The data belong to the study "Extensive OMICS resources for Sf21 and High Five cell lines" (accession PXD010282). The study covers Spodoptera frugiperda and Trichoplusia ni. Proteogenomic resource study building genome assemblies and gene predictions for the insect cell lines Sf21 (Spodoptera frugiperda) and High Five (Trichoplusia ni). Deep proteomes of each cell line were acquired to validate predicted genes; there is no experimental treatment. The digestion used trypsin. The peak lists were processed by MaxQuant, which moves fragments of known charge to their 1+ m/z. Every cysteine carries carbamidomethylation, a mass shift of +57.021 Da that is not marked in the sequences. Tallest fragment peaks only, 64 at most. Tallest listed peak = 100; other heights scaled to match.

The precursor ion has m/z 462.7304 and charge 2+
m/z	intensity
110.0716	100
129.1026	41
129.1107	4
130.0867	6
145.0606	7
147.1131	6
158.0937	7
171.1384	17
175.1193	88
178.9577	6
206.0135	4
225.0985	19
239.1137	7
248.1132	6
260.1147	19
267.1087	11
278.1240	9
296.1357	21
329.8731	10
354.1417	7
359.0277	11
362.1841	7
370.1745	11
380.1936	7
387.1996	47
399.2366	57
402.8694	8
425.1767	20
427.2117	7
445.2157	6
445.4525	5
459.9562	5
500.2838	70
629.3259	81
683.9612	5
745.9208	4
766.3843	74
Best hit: ASHEIPDR
ID confidence: 99%
Cleavages seen: 6 of 7 | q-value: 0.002 | Precursor neutral mass: 923.446 Da | Specificity: one end was not made by the enzyme
Labelled peaks: imm. H at 110.0716, y1-NH3 at 158.0937, y1 at 175.1193, int SH at 225.0985, int HE-CO at 239.1137, int HE at 267.1087, b3-H2O at 278.1240, b3 at 296.1357, int SHE at 354.1417, int HEI-H2O at 362.1841, y3-NH3 at 370.1745, int HEI at 380.1936, y3 at 387.1996, b4 at 425.1767, y7++ at 427.2117, y4 at 500.2838, y5 at 629.3259, y6 at 766.3843